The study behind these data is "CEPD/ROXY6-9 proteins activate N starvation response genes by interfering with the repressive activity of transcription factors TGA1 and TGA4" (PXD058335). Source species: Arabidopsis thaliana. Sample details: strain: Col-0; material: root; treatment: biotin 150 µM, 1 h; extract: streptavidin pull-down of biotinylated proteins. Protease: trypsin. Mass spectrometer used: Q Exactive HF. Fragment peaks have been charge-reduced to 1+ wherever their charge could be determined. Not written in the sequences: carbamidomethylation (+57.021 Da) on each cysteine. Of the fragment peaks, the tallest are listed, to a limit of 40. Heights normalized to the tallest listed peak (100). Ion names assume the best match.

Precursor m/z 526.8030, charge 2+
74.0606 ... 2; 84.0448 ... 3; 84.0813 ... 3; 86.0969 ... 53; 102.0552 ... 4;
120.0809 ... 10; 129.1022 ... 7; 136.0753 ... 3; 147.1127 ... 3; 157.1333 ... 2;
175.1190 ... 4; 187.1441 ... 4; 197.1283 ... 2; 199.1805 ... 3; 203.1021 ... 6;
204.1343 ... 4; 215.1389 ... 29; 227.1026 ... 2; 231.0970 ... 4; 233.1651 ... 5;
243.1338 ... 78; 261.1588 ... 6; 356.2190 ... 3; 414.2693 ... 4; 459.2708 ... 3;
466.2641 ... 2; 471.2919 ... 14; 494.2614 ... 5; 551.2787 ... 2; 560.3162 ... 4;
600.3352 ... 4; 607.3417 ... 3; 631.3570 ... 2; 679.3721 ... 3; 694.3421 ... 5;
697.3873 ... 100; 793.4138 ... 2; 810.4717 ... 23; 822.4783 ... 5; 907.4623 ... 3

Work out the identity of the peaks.
* 147.1127 = y1+
* 204.1343 = y2+
* 414.2693 = y4+
* 471.2919 = y5+
* 600.3352 = y6+
* 697.3873 = y7+
* 810.4717 = y8+
* 243.1338 = b2+
* 356.2190 = b3+
* 129.1022 = y1-H2O+
* 679.3721 = y7-H2O+
* 215.1389 = a2+
* 227.1026 = int PE
* 494.2614 = int PEGPL
* 551.2787 = int PEGPLG
* 84.0448 = imm. E-H2O
* 84.0813 = imm. K-NH3
* 86.0969 = imm. L/I
* 102.0552 = imm. E

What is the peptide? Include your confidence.
LEIPEGPLGK
Match confidence: 99%
Also possible: none

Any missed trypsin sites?
No.

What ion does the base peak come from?
m/z 697.3873 is labelled y7+, which refers to the last 7 residues (PEGPLGK), charge 1+.

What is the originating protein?
Uncharacterized protein F14P22.230 (F14P22.230, Q9M2F3), residues 777 to 786 (shared; other genes: 3).